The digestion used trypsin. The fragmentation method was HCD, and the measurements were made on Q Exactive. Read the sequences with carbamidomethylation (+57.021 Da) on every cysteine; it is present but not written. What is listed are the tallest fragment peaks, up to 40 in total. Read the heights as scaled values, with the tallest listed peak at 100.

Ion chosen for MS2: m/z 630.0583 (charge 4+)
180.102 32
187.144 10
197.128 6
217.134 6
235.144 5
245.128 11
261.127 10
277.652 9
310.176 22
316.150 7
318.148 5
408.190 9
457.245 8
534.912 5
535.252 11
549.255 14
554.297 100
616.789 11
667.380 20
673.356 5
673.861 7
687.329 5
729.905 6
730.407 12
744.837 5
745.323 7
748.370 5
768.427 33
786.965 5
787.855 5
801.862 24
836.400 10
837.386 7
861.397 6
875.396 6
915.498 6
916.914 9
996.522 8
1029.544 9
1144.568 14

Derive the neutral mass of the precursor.
2516.204 Da, i.e. (m/z − 1.00728) × 4.

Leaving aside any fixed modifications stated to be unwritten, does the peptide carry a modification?
Yes; oxidation on M2.

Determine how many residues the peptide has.
The peptide has 22 residues.

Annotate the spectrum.
310.176  y2 +YK
457.245  y3 +F
554.297  y4 +P
277.652  y4^2
667.380  y5 +L
768.427  y6 +T
915.498  y7 +F
1029.544  y9 +GG
1144.568  y10 +D
261.127  b2 +IM(+15.99)
318.148  b3 +G
549.255  b10^2
687.329  b12^2 +YI
744.837  b13^2 +D
801.862  b15^2 +GG
534.912  b15^3
875.396  b16^2 +F
197.128  b2-CH4SO
916.914  b17-H2O^2
217.134  internal PF-CO
245.128  internal PF
408.190  internal PFY

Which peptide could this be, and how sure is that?
IM(+15.99)GMAVFHGHYIDGGFTLPFYK [fairly high, 95%]

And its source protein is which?
E3 ubiquitin-protein ligase SMURF2 (SMURF2, Q9HAU4), residues 489 to 510.